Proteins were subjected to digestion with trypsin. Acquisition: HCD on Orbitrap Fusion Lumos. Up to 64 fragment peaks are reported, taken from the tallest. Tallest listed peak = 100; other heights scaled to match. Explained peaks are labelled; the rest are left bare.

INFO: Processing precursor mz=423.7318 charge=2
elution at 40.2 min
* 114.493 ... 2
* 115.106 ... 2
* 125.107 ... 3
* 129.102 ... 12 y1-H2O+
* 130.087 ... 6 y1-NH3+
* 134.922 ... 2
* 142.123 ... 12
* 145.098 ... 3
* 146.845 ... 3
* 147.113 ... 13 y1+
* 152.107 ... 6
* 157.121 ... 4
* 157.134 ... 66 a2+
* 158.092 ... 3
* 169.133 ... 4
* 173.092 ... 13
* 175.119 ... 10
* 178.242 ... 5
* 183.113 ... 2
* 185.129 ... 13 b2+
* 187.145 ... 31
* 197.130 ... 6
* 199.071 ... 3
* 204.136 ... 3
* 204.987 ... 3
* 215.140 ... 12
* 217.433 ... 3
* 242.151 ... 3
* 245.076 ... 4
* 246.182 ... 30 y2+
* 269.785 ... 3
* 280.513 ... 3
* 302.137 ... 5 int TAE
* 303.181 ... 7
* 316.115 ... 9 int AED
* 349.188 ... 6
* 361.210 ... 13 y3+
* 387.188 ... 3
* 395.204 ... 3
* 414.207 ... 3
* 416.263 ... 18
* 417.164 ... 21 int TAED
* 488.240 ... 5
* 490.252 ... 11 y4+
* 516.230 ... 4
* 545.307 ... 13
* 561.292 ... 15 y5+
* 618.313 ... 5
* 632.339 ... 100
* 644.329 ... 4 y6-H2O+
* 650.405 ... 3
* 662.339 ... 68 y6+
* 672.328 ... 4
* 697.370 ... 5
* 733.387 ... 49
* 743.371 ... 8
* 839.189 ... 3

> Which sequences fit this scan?
1. AITAEDVK [secure, 99%]
Probable co-eluting peptide: LTSELQR, charge 2, m/z 423.74; its peaks: y1+ at 175.119, b2+ at 215.140, y2+ at 303.181, y3+ at 416.263, y4+ at 545.307, y5+ at 632.339, y6+ at 733.387